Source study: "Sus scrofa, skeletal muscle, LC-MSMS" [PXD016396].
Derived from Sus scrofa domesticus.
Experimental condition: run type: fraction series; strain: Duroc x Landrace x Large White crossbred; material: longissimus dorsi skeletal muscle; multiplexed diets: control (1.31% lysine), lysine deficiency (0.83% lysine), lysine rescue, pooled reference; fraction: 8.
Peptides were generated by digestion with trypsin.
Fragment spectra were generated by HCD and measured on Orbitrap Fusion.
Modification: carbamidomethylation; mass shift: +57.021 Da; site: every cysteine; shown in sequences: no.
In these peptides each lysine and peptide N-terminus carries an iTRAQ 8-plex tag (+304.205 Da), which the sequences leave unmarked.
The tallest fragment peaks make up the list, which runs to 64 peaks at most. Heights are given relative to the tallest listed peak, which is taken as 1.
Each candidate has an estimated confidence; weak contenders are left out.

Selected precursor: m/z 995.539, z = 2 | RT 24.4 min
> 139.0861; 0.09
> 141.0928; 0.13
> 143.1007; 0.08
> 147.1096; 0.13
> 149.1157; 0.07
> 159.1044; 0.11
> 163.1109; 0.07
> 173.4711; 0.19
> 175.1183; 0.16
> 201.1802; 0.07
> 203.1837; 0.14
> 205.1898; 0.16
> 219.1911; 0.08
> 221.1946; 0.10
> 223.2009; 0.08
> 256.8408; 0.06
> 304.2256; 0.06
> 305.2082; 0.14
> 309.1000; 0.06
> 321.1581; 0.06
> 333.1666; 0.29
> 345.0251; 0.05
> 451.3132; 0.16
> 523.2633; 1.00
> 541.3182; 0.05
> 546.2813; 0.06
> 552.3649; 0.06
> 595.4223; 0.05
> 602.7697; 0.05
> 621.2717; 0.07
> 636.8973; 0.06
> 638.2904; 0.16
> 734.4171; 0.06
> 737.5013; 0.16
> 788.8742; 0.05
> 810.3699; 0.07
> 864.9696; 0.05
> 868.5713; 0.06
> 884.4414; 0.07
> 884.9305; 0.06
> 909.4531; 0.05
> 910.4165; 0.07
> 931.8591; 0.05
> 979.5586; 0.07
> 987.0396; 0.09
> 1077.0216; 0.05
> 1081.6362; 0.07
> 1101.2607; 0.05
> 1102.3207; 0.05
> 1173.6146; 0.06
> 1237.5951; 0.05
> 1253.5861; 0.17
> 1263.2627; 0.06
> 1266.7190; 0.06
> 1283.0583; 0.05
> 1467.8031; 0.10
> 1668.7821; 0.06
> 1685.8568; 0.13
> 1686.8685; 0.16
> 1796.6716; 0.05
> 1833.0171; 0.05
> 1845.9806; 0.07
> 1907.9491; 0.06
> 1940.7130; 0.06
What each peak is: y1 +R (175.1183), y4 +ANY (523.2633), y5 +N[+0.9840] (638.2904), y7 +AT (810.3699), y8 +V (909.4531), y11 +SQE (1253.5861), b1 +K (737.5013), b4 +SQE (1081.6362), b8 (1467.8031), b8²⁺ (734.4171), y2-NH3 (321.1581), y5-NH3 (621.2717), prec-NH3²⁺ (987.0396)
Match: KSQEVATN[+0.9840]ANYR [99%]
Modifications: deamidation on N8
Theoretical neutral mass: 1989.0741 Da
Intensity explained: 35%